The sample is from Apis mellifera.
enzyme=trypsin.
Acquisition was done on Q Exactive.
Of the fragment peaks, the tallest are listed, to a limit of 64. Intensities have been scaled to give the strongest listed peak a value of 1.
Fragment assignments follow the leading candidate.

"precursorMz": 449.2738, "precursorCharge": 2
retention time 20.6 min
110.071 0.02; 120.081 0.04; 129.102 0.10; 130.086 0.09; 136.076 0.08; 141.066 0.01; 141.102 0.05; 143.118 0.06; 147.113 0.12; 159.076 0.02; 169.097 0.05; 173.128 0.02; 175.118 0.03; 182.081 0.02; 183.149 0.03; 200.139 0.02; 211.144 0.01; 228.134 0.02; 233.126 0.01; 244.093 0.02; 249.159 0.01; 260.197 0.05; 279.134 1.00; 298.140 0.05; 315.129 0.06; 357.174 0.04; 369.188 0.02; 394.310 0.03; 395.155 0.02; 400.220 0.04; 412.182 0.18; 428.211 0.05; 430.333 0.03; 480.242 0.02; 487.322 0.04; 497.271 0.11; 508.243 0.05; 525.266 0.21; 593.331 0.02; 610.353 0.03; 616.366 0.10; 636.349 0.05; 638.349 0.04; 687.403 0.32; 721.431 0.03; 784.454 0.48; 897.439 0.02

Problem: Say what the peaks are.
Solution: 784.454 is y7, 687.403 is y6, 525.266 is b5, 412.182 is internal PAEN, 147.113 is y1, 497.271 is a5, 616.366 is y5, 129.102 is y1-H2O, 130.086 is y1-NH3, 315.129 is internal AEN, 508.243 is b5-NH3, 428.211 is internal AENI, 260.197 is y2, 298.140 is internal PAE, 487.322 is y4, 638.349 is b6, 357.174 is internal ENI, 183.149 is a2, 610.353 is a6, 211.144 is b2

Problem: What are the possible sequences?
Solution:
  IPAENIIK, confident, 99%